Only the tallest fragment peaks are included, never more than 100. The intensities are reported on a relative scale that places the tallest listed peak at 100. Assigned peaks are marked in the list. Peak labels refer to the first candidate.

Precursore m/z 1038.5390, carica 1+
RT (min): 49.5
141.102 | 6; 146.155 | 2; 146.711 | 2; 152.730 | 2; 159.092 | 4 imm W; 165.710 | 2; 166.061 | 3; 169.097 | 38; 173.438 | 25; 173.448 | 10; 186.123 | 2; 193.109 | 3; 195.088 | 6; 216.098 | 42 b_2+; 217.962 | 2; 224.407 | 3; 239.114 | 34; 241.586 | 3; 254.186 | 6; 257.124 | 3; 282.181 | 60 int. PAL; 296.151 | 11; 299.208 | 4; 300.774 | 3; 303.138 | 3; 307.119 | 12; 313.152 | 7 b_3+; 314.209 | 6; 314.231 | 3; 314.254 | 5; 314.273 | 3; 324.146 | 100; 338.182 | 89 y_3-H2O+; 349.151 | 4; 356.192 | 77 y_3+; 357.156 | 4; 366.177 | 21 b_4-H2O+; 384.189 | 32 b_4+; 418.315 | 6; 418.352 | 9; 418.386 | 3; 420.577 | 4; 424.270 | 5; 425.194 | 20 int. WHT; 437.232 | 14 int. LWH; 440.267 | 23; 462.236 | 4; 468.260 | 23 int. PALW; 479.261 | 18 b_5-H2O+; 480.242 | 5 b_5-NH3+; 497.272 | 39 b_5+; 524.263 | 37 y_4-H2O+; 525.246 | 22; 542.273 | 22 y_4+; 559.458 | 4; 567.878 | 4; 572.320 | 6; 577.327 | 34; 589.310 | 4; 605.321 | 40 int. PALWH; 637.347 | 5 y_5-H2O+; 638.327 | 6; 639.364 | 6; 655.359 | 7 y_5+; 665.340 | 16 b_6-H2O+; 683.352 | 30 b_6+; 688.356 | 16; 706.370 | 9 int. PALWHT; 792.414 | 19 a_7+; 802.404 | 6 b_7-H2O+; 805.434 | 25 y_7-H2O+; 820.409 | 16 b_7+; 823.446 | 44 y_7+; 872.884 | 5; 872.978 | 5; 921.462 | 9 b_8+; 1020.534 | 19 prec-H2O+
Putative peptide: SQPALWHTV
Est. probability: 99%
Precursor mass error: +2.2 ppm
Explained intensity: 61%
Bonds covered: 7 of 8
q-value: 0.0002
From protein: F-box/LRR-repeat protein 6 (FBXL6, Q8N531)
Position in protein: 152-160
Residues whose order the peaks leave open: S1-Q2

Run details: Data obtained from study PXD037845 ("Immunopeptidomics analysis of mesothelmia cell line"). Sample origin: Homo sapiens. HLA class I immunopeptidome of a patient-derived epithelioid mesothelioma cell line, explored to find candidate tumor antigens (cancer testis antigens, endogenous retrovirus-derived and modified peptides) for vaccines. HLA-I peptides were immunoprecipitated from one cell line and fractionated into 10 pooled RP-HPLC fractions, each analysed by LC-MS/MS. No protease step here; the peptides were measured undigested. These spectra were measured on Orbitrap Fusion.